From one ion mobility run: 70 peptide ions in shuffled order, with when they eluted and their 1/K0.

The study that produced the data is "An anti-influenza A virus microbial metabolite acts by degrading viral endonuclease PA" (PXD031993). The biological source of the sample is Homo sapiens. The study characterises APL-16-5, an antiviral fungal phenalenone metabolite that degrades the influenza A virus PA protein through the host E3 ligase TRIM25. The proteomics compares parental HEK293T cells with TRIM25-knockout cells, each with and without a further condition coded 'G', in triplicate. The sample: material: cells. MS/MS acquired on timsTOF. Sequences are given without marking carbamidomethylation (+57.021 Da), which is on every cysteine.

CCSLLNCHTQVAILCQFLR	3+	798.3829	77.6	0.945
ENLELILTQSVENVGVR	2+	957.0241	80.4	1.234
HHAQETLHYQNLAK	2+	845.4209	10.2	1.122
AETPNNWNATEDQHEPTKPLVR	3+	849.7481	25.2	0.954
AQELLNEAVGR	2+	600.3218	31.9	0.925
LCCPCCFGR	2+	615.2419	24.2	0.909
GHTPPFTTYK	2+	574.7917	17.3	0.905
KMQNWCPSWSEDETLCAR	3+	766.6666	46.0	0.922
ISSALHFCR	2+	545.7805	22.7	0.893
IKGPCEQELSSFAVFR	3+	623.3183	57.0	0.827
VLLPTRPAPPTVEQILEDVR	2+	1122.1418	78.2	1.302
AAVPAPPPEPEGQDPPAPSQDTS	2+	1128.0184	35.2	1.217
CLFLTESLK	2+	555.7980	54.1	0.879
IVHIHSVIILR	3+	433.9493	37.5	0.853
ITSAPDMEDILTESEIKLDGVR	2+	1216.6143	76.2	1.306
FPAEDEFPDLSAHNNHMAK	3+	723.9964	40.3	0.992
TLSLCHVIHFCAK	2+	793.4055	43.4	1.117
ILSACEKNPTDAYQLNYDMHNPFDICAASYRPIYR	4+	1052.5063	64.8	1.191
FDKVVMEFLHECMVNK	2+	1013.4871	62.8	1.242
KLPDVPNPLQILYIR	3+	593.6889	82.2	0.904
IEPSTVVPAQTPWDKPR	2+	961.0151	43.4	1.155
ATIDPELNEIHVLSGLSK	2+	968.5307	64.6	1.219
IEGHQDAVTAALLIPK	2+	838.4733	51.5	1.148
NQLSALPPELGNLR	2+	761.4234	59.8	1.022
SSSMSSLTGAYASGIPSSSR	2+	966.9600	43.5	1.152
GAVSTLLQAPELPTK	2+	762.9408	58.8	1.064
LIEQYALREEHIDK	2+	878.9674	29.1	1.161
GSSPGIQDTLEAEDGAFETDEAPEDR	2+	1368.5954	53.5	1.348
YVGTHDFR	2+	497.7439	10.8	0.856
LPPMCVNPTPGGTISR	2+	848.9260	43.2	1.083
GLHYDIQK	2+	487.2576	14.9	0.859
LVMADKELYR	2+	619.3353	27.1	0.967
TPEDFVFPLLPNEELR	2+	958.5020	83.6	1.147
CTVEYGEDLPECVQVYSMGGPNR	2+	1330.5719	60.3	1.324
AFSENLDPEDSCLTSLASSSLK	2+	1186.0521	67.4	1.301
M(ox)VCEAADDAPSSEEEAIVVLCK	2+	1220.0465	53.7	1.277
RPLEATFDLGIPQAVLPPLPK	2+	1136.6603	80.9	1.290
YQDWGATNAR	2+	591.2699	17.7	0.917
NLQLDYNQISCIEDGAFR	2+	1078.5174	70.8	1.222
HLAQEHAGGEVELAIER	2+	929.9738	27.1	1.142
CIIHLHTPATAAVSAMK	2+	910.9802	37.7	1.164
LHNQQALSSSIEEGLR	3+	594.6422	33.2	0.861
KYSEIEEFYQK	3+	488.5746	31.8	0.757
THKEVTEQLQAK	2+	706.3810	7.3	1.027
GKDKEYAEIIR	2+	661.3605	15.8	0.989
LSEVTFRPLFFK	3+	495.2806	65.4	0.850
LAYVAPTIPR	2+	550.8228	43.8	0.878
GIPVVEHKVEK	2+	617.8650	11.9	0.963
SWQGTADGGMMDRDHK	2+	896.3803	16.5	1.104
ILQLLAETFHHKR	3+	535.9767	41.6	0.825
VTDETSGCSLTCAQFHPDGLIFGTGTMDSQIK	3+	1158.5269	68.7	1.115
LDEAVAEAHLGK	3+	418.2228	22.6	0.767
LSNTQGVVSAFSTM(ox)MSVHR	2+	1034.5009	48.6	1.323
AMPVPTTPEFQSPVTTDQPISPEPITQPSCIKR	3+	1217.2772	63.5	1.142
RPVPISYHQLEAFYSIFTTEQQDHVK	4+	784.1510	74.2	1.044
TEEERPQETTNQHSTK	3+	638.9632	6.5	0.900
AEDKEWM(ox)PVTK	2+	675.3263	14.9	0.977
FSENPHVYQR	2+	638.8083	13.5	0.964
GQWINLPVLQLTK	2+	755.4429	81.5	1.047
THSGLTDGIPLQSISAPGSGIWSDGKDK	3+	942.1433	60.2	1.068
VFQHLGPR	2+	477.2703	14.7	0.842
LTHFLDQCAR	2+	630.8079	21.9	0.944
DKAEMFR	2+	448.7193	12.0	0.810
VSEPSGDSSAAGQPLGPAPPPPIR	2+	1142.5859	42.3	1.231
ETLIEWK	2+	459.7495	43.3	0.800
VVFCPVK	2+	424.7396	28.3	0.776
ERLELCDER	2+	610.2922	16.2	0.930
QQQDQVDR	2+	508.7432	6.6	0.834
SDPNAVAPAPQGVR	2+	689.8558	18.2	0.972
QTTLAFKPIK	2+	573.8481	29.7	0.896